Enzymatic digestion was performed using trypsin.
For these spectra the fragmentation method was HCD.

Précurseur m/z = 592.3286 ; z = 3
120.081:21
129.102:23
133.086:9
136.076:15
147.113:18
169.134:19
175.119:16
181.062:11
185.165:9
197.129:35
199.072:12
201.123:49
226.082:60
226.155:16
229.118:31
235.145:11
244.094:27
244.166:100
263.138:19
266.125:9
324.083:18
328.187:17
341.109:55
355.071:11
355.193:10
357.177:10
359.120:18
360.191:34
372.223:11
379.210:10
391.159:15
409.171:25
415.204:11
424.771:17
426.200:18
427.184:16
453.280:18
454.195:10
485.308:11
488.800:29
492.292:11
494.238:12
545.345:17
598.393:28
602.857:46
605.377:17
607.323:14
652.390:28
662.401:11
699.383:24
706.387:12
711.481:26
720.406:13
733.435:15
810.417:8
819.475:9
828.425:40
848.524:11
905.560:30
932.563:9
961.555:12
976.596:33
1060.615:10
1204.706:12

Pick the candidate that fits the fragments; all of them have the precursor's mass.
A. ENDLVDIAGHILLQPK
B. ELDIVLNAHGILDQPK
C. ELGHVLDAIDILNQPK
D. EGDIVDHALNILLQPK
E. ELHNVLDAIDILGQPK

Selected: A, ENDLVDIAGHILLQPK. Compare the matched b and y ions: 18 for A, 3 for B, 3 for C, 6 for D and 5 for E.

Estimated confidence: 99%
Interpreted peaks:
| m/z | ion |
|---|---|
| 244.166 | y2 |
| 226.082 | b2-18 |
| 341.109 | b3-18 |
| 201.123 | internal DL-28 |
| 602.857 | y11^2+ |
| 976.596 | y9 |
| 229.118 | internal DL |
| 905.560 | y8 |
| 488.800 | y9^2+ |
| 598.393 | y5 |
| 652.390 | y12^2+ |
| 244.094 | b2 |
| 711.481 | y6 |
| 129.102 | y1-18 |
| 453.280 | y8^2+ |
| 359.120 | b3 |
| 147.113 | y1 |
| 545.345 | y10^2+ |
| 424.771 | y7^2+ |
| 328.187 | internal DLV |
| 226.155 | y2-18 |
| 1204.706 | y11 |
| 485.308 | y4 |
| 372.223 | y3 |
| 848.524 | y7 |
| 454.195 | b4-18 |
| 355.193 | y3-17 |
| 357.177 | internal DIAG |
| 379.210 | internal IAGH |
| 266.125 | internal AGH |